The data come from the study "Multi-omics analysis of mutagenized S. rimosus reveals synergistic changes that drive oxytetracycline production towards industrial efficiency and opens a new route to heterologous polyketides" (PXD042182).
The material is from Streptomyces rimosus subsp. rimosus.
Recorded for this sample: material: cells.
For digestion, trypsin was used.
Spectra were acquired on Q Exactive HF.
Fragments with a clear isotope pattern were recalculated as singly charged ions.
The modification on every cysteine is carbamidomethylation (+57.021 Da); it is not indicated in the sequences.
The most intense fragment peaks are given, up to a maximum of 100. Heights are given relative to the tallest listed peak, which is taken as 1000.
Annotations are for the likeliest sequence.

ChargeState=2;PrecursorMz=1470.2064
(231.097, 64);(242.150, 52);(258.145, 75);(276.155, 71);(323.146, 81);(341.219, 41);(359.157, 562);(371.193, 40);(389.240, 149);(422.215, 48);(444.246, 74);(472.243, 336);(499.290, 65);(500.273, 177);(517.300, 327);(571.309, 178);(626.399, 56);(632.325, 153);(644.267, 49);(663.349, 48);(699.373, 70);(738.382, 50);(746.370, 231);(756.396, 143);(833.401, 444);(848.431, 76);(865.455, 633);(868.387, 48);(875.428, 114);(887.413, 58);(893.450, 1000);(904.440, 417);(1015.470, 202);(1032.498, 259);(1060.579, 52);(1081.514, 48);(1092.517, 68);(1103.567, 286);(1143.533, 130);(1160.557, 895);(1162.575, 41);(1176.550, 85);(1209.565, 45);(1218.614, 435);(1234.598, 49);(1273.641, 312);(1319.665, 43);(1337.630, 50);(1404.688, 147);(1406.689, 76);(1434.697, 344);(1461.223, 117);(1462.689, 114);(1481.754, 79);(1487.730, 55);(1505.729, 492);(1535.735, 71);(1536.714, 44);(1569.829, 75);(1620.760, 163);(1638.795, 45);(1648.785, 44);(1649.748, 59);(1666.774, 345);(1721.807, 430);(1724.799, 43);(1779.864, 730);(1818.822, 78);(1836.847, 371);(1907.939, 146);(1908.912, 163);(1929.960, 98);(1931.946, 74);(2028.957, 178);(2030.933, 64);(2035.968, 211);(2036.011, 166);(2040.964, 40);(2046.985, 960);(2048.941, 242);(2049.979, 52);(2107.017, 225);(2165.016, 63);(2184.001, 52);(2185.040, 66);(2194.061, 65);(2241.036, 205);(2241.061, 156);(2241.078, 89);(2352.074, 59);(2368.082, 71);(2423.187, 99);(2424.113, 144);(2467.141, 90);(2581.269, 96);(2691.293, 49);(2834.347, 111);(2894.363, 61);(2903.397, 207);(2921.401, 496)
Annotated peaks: 276.155 is y2, 389.240 is y3, 517.300 is y4, 632.325 is y5, 746.370 is y6, 833.401 is y7, 904.440 is y8, 1032.498 is y9, 1160.557 is y11, 1273.641 is y12, 1404.688 is y13, 1505.729 is y14, 1620.760 is y15, 1721.807 is y16, 2046.985 is y19, 2184.001 is y20, 1092.517 is y20 2+, 2241.036 is y21, 1234.598 is y23 2+, 2581.269 is y24, 231.097 is b2, 359.157 is b3, 472.243 is b4, 571.309 is b5, 699.373 is b6, 756.396 is b7, 893.450 is b8, 1218.614 is b11, 1319.665 is b12, 1434.697 is b13, 1535.735 is b14, 1666.774 is b15, 1779.864 is b16, 1907.939 is b18, 2035.968 is b19, 2107.017 is b20, 2194.061 is b21, 258.145 is y2-H2O, 499.290 is y4-H2O, 500.273 is y4-NH3, 887.413 is y8-NH3, 1015.470 is y9-NH3, 1143.533 is y11-NH3, 1487.730 is y14-H2O, 1818.822 is y17-H2O, 2028.957 is y19-H2O, 2352.074 is y22-NH3, 1176.550 is y22-NH3 2+, 2691.293 is y25-H2O, 738.382 is b7-H2O, 875.428 is b8-H2O, 1648.785 is b15-H2O, 1649.748 is b15-NH3, 444.246 is a4, 865.455 is a8, 1406.689 is a13, 1461.223 is p-H2O 2+, 242.150 is int. QI, 323.146 is int. QGH, 341.219 is int. QIV, 371.193 is int. EQI, 422.215 is int. VQGH
Interpretation: TEQIVQGHPLDTDTMIGAQASNDQLEK
Conf.: very high, 99%
Modified residues: none
Error: +0.1 ppm
Backbone bonds with an ion: 21 of 26
Source protein: EPTC-inducible aldehyde dehydrogenase (thcA, A0ABY3YSX5)
Location: 326-352
Species: Streptomyces rimosus
Residues whose order the peaks leave open: T1-E2, P9-D11, G17-A18, E26-K27